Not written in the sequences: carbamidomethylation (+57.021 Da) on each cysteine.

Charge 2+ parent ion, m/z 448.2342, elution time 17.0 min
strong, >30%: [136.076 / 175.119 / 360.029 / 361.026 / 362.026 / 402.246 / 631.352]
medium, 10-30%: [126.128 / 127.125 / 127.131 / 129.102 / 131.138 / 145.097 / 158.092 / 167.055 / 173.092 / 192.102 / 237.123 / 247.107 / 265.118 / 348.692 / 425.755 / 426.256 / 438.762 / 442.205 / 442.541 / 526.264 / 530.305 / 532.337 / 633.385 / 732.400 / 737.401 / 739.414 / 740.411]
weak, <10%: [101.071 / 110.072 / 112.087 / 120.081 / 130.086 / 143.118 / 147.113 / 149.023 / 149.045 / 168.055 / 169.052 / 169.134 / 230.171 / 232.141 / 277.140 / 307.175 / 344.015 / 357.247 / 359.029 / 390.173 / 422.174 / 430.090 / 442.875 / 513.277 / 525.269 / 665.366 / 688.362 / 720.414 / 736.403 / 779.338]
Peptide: YTTQGLGR - very high
Formula: C38H62N12O13
Monoisotopic mass: 894.4559 Da
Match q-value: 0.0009
Source protein: Putative diacyglycerol O-acyltransferase Rv0221 (Rv0221, P9WKB7)
Taxon: Mycobacterium tuberculosis
Neutral mass: 894.454 Da
Residues the ladder does not order: G5-L6
Assigned peaks: 175.119: y1, 232.141: y2, 402.246: y4, 530.305: y5, 631.352: y6, 732.400: y7, 265.118: b2, 158.092: y1-NH3, 513.277: y5-NH3, 307.175: y6-H2O++, 247.107: b2-H2O, 237.123: a2, 101.071: Q immonium, 112.087: R-NH3 immonium, 136.076: Y immonium

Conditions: Species listed for the study: Homo sapiens and Mycobacterium tuberculosis H37Rv. Proof-of-concept study testing whether pulmonary tuberculosis can be diagnosed from exhaled breath condensate (EBC) by detecting Mycobacterium tuberculosis lipids, lipoarabinomannan and proteins. Label-free proteomics compared individual EBCs from smear-positive adult TB patients and culture- or smear-positive children with healthy adults, healthy children and adults with bacterial pneumonia, and followed some children during anti-TB treatment. The sample: material: exhaled breath condensate; extract: total protein, trypsin digest. Peptides were produced with trypsin as the protease. What were the spectra measured on? Q Exactive HF-X.